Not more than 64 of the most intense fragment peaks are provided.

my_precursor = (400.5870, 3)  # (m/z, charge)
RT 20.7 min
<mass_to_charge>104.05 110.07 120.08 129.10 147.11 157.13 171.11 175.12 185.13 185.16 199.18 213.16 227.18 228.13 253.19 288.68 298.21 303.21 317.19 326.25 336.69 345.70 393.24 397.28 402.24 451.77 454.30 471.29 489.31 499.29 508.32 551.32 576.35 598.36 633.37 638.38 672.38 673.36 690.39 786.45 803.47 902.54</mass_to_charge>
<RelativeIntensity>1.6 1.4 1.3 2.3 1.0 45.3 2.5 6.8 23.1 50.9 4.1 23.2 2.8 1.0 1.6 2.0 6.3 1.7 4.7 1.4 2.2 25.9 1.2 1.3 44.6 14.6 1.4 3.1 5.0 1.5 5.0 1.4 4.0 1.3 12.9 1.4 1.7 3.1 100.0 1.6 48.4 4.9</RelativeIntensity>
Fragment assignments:
175.12,y1+
303.21,y2+
489.31,y4+
576.35,y5+
288.68,y5++
633.37,y6+
317.19,y6++
690.39,y7+
345.70,y7++
803.47,y8+
402.24,y8++
902.54,y9+
451.77,y9++
508.32,y10++
185.13,b2+
298.21,b3+
397.28,b4+
672.38,y7-H2O+
673.36,y7-NH3+
336.69,y7-H2O++
786.45,y8-NH3+
393.24,y8-H2O++
157.13,a2+
171.11,int IG
185.16,int IV-CO
199.18,int LI-CO
213.16,int IV
227.18,int LI
228.13,int IGG
326.25,int LIV
Peptide: ALIVIGGSSVKR, 0.99
Elemental formula: C53H98N16O15 | Theoretical neutral mass: 1198.7398 Da | Precursor mass error: -0.5 ppm | Share of listed intensity explained: 96% | Cleavages seen: 9 of 11 | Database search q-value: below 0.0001 | Protein match: Iron-containing alcohol dehydrogenase (Amuc_1911, B2UNK9) | Position in protein: 33-44 | Taxon: Akkermansia muciniphila | Measured neutral mass: 1198.739 Da | Order taken from the database: A1-L2, S9-V10

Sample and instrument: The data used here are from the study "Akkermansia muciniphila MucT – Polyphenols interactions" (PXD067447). The analysed material came from Akkermansia muciniphila ATCC BAA-835. Recorded for this sample: strain: MucT (ATCC BAA-835); material: cells; medium: basal medium; treatment: vehicle control; time: 21 h. Enzyme: trypsin. Instrument and fragmentation method: Orbitrap Exploris 480, HCD.